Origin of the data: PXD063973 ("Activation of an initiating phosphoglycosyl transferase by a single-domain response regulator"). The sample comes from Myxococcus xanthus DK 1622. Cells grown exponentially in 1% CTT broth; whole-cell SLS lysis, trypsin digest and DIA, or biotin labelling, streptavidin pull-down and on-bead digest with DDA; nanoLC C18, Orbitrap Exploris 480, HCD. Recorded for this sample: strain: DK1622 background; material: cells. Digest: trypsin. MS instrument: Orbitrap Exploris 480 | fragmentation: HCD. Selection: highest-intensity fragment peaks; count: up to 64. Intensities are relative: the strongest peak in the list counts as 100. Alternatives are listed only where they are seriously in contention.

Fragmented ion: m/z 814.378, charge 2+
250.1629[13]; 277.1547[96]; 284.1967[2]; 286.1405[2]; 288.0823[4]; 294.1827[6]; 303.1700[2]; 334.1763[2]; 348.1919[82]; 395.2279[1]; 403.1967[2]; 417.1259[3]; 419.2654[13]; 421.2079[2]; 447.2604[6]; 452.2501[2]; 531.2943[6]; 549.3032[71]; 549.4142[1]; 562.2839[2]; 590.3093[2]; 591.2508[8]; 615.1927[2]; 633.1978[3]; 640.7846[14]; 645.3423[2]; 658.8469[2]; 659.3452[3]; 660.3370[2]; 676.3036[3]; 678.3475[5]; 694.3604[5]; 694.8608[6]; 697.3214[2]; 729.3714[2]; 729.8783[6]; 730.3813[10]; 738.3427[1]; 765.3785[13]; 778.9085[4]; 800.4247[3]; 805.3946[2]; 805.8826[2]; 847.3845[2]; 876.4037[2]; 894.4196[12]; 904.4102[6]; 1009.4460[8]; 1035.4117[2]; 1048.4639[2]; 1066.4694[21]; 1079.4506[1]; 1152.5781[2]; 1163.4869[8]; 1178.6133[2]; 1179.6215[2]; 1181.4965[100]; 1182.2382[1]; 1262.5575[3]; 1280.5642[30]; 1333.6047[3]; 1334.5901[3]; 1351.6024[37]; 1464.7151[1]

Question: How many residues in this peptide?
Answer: It contains 15 residues.

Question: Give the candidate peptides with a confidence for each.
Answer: YLAVN(+0.98)GDESEPGTFK (confident, 99%)

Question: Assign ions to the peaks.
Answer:
ion	m/z
y2	294.1827
y3	395.2279
y4	452.2501
y5	549.3032
y6	678.3475
y7	765.3785
y8	894.4196
y9	1009.4460
y10	1066.4694
y11	1181.4965
y11²⁺	591.2508
y12	1280.5642
y12²⁺	640.7846
y13	1351.6024
y13²⁺	676.3036
b2	277.1547
b3	348.1919
b4	447.2604
b5	562.2839
b10	1079.4506
y5-H2O	531.2943
y6-H2O	660.3370
y8-H2O	876.4037
y10-H2O	1048.4639
y11-H2O	1163.4869
y12-H2O	1262.5575
a4	419.2654
internal LAV	284.1967
internal AVN(+0.98)	286.1405
internal N(+0.98)GD	288.0823
internal PGTF	403.1967
internal N(+0.98)GDE	417.1259

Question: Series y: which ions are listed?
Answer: y2, y3, y4, y5, y6, y7, y8, y9, y10, y11, y12 and y13.

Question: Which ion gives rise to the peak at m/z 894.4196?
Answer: The peak at m/z 894.4196 belongs to y8, i.e. the last 8 residues (ESEPGTFK), charge 1+.

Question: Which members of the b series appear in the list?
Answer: b2, b3, b4, b5 and b10.

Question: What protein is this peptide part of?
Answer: NADH-quinone oxidoreductase subunit F (MXAN_1085, Q1DDC8), residues 82 to 96.